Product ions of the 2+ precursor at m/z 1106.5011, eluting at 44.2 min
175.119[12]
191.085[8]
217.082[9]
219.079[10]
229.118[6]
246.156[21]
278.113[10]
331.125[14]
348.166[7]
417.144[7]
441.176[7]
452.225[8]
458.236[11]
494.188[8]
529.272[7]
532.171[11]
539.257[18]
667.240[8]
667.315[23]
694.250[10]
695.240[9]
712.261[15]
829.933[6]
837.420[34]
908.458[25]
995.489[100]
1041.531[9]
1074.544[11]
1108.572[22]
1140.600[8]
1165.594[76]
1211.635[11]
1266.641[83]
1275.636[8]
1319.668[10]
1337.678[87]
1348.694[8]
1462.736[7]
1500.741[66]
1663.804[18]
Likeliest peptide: SMSENYYATGLSAGIQSSW[+3.9949]R
Confidence: about even
Competing matches: SMSENYYATGISAGIQSSW[+3.9949]R [about even]
Neutral mass: 2210.988 Da
Marked peaks, assuming the first:
- 995.489: y9
- 1337.678: y13
- 1266.641: y12
- 1165.594: y11
- 1500.741: y14
- 837.420: y7
- 908.458: y8
- 667.315: y5
- 1108.572: y10
- 539.257: y4
- 1663.804: y15
- 712.261: b6
- 331.125: int(SEN)
- 175.119: y1
- 532.171: b5-NH3
- 219.079: b2
- 1319.668: y13-H2O
- 278.113: a3
- 694.250: b6-H2O
- 217.082: int(SE)
- 695.240: b6-NH3
- 494.188: int(SENY)
- 191.085: a2
- 452.225: y3
- 348.166: y2-NH3
- 441.176: int(NYY)
- 417.144: b4-H2O

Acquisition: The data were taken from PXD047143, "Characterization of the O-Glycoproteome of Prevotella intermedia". The sample comes from Prevotella intermedia ATCC 25611 = DSM 20706. Conditions of this sample: strain: ATCC 25611. Peptides were generated by digestion with trypsin. Measurements were performed with Orbitrap Fusion Lumos as the instrument.